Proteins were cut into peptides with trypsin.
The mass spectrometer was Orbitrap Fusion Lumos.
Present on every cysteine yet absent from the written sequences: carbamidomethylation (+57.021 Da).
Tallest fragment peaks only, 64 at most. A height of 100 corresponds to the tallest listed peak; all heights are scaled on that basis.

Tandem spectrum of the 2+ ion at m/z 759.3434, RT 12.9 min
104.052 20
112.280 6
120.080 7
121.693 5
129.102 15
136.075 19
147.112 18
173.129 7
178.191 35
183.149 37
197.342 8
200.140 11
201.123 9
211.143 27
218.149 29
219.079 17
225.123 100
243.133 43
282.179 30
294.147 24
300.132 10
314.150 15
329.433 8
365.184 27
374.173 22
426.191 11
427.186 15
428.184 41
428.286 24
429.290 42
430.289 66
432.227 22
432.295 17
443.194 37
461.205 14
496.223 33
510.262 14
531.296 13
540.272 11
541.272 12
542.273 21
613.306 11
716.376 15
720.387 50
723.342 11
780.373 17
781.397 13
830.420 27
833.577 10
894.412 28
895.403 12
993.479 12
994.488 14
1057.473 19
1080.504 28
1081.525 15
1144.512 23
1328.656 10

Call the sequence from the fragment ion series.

Precursor m/z 759.3434, charge 2+, neutral mass 1516.672 Da.

Starting from water plus a proton (19.018), the y series reads from the C-terminus:
y1 147.112: +128.094 = K
y2 294.147: +147.035 = M(+15.99)
y3 365.184: +71.037 = A
y4 496.223: +131.039 = M
y? 723.342: +227.119 = a gap that may be A + R, or L/I + N, or Q + V (this step gives no order)
y? 780.373: +57.031 = G
y? 894.412: +114.039 = N
y? 1057.473: +163.061 = Y
y? 1144.512: +87.039 = S
Between the last y ion and the whole peptide (MH+): 373.17 = residues left unassigned

b ladder from the N-terminus, baseline proton = 1.007:
b2 243.133: +242.126 = a gap that may be E + L/I, or K + N (this step gives no order)
b3 374.173: +131.040 = M
b4 461.205: +87.032 = S

Reading, N- to C-terminus: <242.126>MSYNG<227.119>MAM[+15.9949]K (unresolved stretches are given as masses).

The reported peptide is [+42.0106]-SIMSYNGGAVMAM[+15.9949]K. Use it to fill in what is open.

242.126 Da is [+42.0106]-SI, whose residues add up to 242.127.
227.119 Da is GAV, whose residues add up to 227.127.
Whole peptide: calculated 1516.672 Da, measured 1516.672.

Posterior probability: 99%
Annotation: 147.11 (y1), 294.15 (y2), 365.18 (y3), 496.22 (y4), 723.34 (y7), 780.37 (y8), 894.41 (y9), 1057.47 (y10), 1144.51 (y11), 243.13 (b2), 374.17 (b3), 461.21 (b4), 129.10 (y1-H2O), 432.23 (y4-CH4SO), 531.30 (y5-CH4SO), 716.38 (y8-CH4SO), 830.42 (y9-CH4SO), 993.48 (y10-CH4SO), 1080.50 (y11-CH4SO), 225.12 (b2-H2O), 443.19 (b4-H2O), 104.05 (imm. M), 136.08 (imm. Y), 994.49 (y10-CH4SO isotope)